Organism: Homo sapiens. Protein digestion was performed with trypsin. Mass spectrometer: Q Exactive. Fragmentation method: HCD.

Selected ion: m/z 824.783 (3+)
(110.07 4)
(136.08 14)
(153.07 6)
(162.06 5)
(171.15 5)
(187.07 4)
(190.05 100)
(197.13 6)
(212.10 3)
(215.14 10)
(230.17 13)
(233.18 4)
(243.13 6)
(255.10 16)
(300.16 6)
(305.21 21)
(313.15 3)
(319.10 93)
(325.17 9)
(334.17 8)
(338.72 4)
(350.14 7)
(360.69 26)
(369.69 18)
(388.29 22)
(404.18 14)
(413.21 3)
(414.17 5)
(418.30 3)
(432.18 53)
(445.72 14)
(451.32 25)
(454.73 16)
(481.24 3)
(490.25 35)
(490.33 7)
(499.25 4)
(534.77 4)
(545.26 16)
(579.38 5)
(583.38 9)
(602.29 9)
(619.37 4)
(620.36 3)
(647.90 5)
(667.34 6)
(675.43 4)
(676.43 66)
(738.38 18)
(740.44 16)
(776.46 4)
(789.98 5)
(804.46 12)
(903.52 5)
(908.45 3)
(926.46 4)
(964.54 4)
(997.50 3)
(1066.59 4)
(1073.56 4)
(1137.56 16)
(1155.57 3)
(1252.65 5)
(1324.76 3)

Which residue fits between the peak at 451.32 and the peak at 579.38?
The two peaks differ by 128.06; this matches glutamine (Q), residue mass 128.06.

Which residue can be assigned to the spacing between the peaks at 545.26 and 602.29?
Between the peaks lies a gap of 57.03, matching glycine (G), for which the residue mass is 57.02.

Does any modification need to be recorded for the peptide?
Yes. On the peptide: acetylation on the N-terminus, oxidation on M1, a TMTpro tag on K13 and a TMTpro tag on K16.

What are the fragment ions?
- immonium Y, 136.08
- a1, 162.06
- GE internal, 187.07
- b1, 190.05
- EL-CO internal, 215.14
- EL internal, 243.13
- b2-CH4SO, 255.10
- LGE internal, 300.16
- whole tag, 305.21
- b2, 319.10
- y3^2, 338.72
- GEY internal, 350.14
- a3, 404.18
- b3-H2O, 414.17
- b3, 432.18
- y1, 451.32
- GK(+304.21) internal, 490.33
- b4, 545.26
- y2, 579.38
- y5^2, 583.38
- b5, 602.29
- EGK(+304.21) internal, 619.37
- y6^2, 647.90
- y3, 676.43
- y8^2, 740.44
- y9^2, 789.98
- y12^2, 964.54

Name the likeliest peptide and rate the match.
(+42.01)-M(+15.99)ELLGEYVGQEGK(+304.21)PQK(+304.21) [0.99]